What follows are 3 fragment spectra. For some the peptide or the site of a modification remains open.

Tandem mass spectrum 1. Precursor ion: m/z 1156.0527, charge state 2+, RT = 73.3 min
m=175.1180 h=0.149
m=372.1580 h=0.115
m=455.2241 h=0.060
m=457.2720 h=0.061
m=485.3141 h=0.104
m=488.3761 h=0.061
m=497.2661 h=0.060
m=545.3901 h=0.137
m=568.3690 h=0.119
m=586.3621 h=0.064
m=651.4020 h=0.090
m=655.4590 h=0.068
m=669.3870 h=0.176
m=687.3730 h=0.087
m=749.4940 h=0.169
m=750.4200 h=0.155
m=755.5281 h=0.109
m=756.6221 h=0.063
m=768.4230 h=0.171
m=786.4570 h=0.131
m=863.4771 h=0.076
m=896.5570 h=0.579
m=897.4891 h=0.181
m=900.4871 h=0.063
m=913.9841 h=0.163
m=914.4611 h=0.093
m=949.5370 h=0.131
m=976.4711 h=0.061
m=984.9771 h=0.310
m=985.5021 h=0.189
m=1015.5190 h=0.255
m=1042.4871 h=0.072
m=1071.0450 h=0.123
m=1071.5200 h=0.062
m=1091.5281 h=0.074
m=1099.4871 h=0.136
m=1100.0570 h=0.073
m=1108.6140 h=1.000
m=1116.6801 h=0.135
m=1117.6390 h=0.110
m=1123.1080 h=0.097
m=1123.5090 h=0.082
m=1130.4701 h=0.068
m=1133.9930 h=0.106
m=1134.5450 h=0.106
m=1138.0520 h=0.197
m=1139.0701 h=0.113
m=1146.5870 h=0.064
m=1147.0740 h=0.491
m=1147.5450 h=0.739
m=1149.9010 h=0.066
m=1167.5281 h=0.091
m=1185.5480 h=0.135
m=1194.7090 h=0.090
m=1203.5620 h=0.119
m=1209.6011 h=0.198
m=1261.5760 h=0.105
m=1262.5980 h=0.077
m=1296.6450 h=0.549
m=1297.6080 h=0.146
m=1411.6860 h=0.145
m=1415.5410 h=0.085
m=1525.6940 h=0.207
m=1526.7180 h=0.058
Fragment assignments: {"175.1180": "y1", "976.4711": "y19-NH3++", "984.9771": "y19++", "1042.4871": "y20++", "1091.5281": "y10-NH3", "1099.4871": "y22++", "1147.0740": "p-H2O++", "1147.5450": "p-NH3++", "1185.5480": "b13-H2O", "1203.5620": "b13", "1209.6011": "y11", "1296.6450": "y12", "1411.6860": "y13", "1525.6940": "y14", "1526.7180": "y14 13C"}
Ranked matches:
  IGGDAATTVNN[+0.9840]STPDFGFGGQKR - leaning
  IGGDAATTVNNSTPDFGFGGQ[+0.9840]KR - doubtful
Organism: Homo sapiens; Measured neutral mass: 2310.091 Da

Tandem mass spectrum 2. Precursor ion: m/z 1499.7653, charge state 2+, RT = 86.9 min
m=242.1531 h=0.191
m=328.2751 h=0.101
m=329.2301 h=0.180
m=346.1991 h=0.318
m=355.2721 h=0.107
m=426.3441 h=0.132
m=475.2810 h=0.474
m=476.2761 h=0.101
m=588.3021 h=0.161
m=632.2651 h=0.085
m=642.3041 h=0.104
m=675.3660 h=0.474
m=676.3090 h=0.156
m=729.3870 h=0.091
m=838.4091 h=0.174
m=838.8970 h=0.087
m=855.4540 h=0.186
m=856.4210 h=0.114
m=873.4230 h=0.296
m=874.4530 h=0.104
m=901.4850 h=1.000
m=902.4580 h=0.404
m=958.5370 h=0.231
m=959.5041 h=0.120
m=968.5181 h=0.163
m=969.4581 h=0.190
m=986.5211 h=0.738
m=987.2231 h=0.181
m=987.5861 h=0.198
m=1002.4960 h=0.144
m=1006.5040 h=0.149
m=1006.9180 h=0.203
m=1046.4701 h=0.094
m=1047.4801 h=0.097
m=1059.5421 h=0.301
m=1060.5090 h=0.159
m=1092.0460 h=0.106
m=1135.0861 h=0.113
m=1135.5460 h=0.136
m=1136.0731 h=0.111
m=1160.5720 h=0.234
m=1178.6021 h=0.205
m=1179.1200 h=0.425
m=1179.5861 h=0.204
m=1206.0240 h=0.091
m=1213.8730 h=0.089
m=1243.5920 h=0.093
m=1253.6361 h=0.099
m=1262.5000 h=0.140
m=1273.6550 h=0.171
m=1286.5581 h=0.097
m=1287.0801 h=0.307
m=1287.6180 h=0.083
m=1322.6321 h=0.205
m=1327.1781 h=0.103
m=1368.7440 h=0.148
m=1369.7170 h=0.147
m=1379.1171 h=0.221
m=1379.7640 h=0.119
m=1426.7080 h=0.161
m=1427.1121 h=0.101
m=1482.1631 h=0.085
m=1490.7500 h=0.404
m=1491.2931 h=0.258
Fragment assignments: {"242.1531": "b2", "346.1991": "y3", "675.3660": "y6", "729.3870": "b7", "855.4540": "b9-H2O", "856.4210": "b9-NH3", "873.4230": "b9", "901.4850": "y8", "958.5370": "a10", "968.5181": "b10-H2O", "969.4581": "b10-NH3", "986.5211": "b10", "1002.4960": "y9", "1006.5040": "y18++", "1059.5421": "y10", "1135.0861": "y21++", "1160.5720": "y11", "1178.6021": "y22++", "1179.1200": "y22++ 13C", "1253.6361": "b24-NH3++", "1273.6550": "y12", "1368.7440": "b13", "1369.7170": "y26-H2O++", "1490.7500": "p-NH3++"}
Ranked matches:
  IQIASESSGIPERPC[+57.0215]VLTGTPESIEQAK via the M+1 peak - fairly confident
Chemical formula: C127H213N35O46S; Organism: Homo sapiens; Measured neutral mass: 2997.516 Da (M+1 peak)

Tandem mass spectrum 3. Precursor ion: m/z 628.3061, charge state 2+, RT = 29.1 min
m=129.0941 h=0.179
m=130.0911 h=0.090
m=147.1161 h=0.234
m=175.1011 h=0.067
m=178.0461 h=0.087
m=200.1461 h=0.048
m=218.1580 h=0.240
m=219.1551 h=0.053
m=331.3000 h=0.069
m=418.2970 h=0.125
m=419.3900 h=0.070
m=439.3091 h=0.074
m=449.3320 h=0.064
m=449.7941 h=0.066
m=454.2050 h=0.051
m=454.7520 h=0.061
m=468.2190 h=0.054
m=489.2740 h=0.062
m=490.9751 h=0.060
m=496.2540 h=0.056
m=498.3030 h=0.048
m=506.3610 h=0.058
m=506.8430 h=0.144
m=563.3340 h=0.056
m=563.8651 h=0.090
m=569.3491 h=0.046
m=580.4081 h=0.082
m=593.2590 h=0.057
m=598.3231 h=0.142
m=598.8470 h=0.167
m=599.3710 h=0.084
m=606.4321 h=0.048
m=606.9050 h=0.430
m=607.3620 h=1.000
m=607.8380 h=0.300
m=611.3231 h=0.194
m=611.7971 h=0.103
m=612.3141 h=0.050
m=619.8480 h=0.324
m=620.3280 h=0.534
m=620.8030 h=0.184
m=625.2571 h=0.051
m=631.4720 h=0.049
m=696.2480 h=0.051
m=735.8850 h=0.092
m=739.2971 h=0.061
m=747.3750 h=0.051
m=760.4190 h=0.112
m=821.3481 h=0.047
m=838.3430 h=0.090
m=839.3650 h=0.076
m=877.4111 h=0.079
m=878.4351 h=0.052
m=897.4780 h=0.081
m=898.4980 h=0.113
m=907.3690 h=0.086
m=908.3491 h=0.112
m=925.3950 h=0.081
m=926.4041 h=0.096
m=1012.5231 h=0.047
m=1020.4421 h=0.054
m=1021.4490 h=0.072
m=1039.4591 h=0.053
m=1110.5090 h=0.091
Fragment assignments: {"130.0911": "y1-NH3", "147.1161": "y1", "200.1461": "y2-H2O", "218.1580": "y2", "454.2050": "b8-H2O++", "625.2571": "b5", "739.2971": "b6", "760.4190": "y7", "821.3481": "b7-NH3", "838.3430": "b7", "897.4780": "y8", "907.3690": "b8-H2O", "908.3491": "b8-NH3", "925.3950": "b8", "926.4041": "b8 13C", "1020.4421": "b9-H2O", "1021.4490": "b9-NH3"}
Ranked matches:
  [+43.0058]-SNNHENVSLAK - leaning
Measured neutral mass: 1254.598 Da

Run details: The biological material was derived from Homo sapiens. The protein sample was treated with trypsin for digestion. Instrument used: Orbitrap Fusion Lumos. Fragmentation used: HCD.